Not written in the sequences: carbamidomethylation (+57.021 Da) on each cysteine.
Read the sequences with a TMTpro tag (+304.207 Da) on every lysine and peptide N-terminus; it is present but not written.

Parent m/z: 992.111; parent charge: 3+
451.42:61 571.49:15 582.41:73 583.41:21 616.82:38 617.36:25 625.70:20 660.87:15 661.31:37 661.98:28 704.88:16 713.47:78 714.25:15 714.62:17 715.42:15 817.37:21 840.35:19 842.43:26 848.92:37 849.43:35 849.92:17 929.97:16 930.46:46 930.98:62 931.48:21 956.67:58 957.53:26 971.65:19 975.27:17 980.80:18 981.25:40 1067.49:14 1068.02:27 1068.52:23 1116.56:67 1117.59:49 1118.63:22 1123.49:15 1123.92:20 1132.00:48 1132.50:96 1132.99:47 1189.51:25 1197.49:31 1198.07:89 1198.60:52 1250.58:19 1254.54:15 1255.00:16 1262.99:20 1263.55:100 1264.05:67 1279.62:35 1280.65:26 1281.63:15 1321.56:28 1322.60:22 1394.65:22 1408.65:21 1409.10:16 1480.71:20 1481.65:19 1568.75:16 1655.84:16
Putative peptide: QHMDSSTSAASSSNYCN[+0.9840]QMMK (confidence 40%); or Q[+0.9840]HMDSSTSAASSSNYCNQMMK (confidence 35%); or QHMDSSTSAASSSNYCNQ[+0.9840]MMK (confidence 15%)
The peaks do not settle the modification site.
Source protein: Ribonuclease pancreatic (RNASE1, P61823) | Measured neutral mass: 2973.311 Da
Fragment annotation, taking the likeliest candidate:
451.42 61 y1
571.49 15 ?
582.41 73 y2
583.41 21 y2 isotope
616.82 38 ?
617.36 25 ?
625.70 20 ?
660.87 15 ?
661.31 37 b10 2+
661.98 28 ?
704.88 16 ?
713.47 78 y3
714.25 15 ?
714.62 17 ?
715.42 15 ?
817.37 21 ?
840.35 19 ?
842.43 26 ?
848.92 37 ?
849.43 35 ?
849.92 17 ?
929.97 16 b15 2+
930.46 46 ?
930.98 62 ?
931.48 21 ?
956.67 58 y5
957.53 26 y5 isotope
971.65 19 ?
975.27 17 ?
980.80 18 ?
981.25 40 ?
1067.49 14 b17 2+
1068.02 27 ?
1068.52 23 ?
1116.56 67 y6
1117.59 49 y6 isotope
1118.63 22 ?
1123.49 15 ?
1123.92 20 ?
1132.00 48 ?
1132.50 96 ?
1132.99 47 ?
1189.51 25 ?
1197.49 31 ?
1198.07 89 ?
1198.60 52 ?
1250.58 19 ?
1254.54 15 ?
1255.00 16 ?
1262.99 20 ?
1263.55 100 ?
1264.05 67 ?
1279.62 35 y7
1280.65 26 y7 isotope
1281.63 15 ?
1321.56 28 ?
1322.60 22 ?
1394.65 22 ?
1408.65 21 ?
1409.10 16 ?
1480.71 20 y9
1481.65 19 y9 isotope
1568.75 16 ?
1655.84 16 ?

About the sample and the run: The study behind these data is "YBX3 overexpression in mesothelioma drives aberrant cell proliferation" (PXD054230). This sample is of Homo sapiens origin. Recorded for this sample: material: cultured cells; extract: OOPS interface (RNA-bound proteins); mixed conditions: mesothelioma patient-derived cell lines 7T, 8T, 13T and healthy primary control cells. The proteins had been digested by trypsin. Spectra were acquired by CID fragmentation; the instrument was Orbitrap Fusion Lumos. Fragment tolerance: 0.5 m/z.